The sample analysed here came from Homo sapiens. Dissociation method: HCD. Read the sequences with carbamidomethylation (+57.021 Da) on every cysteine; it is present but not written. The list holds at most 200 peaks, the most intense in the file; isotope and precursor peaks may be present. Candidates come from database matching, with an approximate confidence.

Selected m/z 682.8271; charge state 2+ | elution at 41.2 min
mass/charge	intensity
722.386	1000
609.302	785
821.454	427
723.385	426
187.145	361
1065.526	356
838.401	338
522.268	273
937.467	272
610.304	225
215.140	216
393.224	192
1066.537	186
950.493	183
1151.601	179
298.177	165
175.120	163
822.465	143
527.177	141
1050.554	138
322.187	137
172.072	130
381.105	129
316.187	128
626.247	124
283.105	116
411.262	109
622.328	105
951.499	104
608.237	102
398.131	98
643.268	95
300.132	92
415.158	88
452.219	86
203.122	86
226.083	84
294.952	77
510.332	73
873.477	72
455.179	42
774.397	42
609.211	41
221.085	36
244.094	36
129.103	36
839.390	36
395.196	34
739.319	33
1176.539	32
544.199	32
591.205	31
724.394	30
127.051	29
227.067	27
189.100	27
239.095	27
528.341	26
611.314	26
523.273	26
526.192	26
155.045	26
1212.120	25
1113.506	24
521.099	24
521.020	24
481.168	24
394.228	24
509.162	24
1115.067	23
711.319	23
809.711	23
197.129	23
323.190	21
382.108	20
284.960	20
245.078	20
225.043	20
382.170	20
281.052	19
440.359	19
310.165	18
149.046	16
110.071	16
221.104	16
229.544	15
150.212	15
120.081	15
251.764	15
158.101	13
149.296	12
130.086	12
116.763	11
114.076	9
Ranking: {"GNQDEVLSEAFR": "99%"}
Formula: C57H89N17O22
Calculated mass: 1363.6368 Da
Precursor mass error: +2.1 ppm
Explained intensity: 60%
From protein: Sentrin-specific protease 1 (SENP1, Q9P0U3)
Protein positions: 438-449
Protein's organism: Homo sapiens
Observed mass: 1363.640 Da
Residues the ladder does not order: G1-N2
Annotation: 120.081 immonium F, 155.045 b2-NH3, 172.072 b2, 175.120 y1, 227.067 internal-DE-H2O, 244.094 internal-QD, 245.078 internal-DE, 283.105 b3-NH3, 300.132 b3, 322.187 y2, 323.190 y2+i, 393.224 y3, 394.228 y3+i, 398.131 b4-NH3, 415.158 b4, 522.268 y4, 523.273 y4+i, 526.192 b5-H2O, 527.177 b5-NH3, 544.199 b5, 609.302 y5, 610.304 y5+i, 626.247 b6-NH3, 643.268 b6, 722.386 y6, 723.385 y6+i, 724.394 y6+2i, 739.319 b7-NH3, 821.454 y7, 950.493 y8, 951.499 y8+i, 1065.526 y9, 1066.537 y9+i, 1176.539 y10-NH3